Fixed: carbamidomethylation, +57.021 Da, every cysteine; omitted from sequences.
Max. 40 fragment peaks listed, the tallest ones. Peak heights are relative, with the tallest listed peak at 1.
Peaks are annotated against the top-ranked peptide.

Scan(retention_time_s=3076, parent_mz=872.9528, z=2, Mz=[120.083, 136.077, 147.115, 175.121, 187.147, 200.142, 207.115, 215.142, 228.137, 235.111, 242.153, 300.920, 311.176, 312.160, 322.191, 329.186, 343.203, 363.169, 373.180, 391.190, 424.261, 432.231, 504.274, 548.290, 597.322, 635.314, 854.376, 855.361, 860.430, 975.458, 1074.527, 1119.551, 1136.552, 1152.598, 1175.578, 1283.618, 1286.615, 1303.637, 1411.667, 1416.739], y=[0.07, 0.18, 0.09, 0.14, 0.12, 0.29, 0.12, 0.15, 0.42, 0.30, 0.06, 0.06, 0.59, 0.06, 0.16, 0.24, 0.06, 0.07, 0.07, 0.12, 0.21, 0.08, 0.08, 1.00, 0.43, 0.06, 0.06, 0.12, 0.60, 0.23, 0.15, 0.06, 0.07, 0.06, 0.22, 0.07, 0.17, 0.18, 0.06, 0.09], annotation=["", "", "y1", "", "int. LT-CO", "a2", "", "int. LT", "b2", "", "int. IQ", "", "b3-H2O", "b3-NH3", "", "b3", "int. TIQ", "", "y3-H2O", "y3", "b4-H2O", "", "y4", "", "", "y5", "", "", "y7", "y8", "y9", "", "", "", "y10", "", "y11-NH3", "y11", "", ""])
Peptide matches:
1. NLTIQTVDPQMIEDK	firm, 99%
Chemical formula: C74H125N19O27S
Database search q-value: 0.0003
Species: Carnobacterium divergens
Neutral mass: 1743.891 Da
Residues the ladder does not order: N1-L2, P9-Q10, E13-D14

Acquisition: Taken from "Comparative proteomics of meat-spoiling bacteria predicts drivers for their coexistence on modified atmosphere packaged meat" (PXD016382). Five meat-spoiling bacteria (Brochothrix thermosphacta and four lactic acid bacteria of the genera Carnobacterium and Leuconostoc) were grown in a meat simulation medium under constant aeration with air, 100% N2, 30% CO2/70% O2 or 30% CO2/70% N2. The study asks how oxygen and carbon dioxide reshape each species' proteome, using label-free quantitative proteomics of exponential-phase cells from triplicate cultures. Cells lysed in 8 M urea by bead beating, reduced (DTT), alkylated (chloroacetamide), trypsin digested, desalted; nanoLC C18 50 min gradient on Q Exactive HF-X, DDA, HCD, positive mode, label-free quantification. Sample conditions: material: bacterial cells; medium: meat simulation medium; time: exponential growth phase. The proteins were cleaved with trypsin. Instrument and fragmentation method: Q Exactive HF-X, HCD.